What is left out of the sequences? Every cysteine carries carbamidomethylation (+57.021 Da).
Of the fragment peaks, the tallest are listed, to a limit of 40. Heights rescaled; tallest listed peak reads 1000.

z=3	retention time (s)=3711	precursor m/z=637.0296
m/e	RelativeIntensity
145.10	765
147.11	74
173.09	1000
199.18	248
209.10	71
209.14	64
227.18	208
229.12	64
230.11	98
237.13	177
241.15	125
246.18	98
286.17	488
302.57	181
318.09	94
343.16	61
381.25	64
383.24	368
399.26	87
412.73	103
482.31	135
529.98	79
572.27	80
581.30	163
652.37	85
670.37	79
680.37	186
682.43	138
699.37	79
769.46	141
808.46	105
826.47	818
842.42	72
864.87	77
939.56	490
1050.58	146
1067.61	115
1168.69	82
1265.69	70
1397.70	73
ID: TALLLDNTQLGSSIVHVK [very strong]
Calculated monoisotopic mass: 1908.0680 Da
Error: -0.6 ppm
Organism: Aspergillus brasiliensis
Peak assignments: b2 173.09; y8 826.47; a2 145.10; y9 939.56; b3 286.17; y3 383.24; internal-LL-CO 199.18; internal-LL 227.18; internal-VH 237.13; y10-NH3 1050.58; y7 769.46; y6 682.43; y4 482.31; y10 1067.61; y8-H2O 808.46; internal-TQ 230.11; y2 246.18; b4 399.26; y13^2 699.37; y1 147.11; y12-NH3 1265.69; b4-H2O 381.25; internal-LD 229.12; internal-VH-CO 209.14; internal-LDN 343.16

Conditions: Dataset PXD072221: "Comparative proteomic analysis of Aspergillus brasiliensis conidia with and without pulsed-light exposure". This sample is of Aspergillus brasiliensis CBS 101740 origin. The sample: strain: CBS 101740; material: conidia; treatment: pulsed light; dose: 1.24 J/cm2. The peptides result from digestion with trypsin. The instrument used was Q Exactive HF.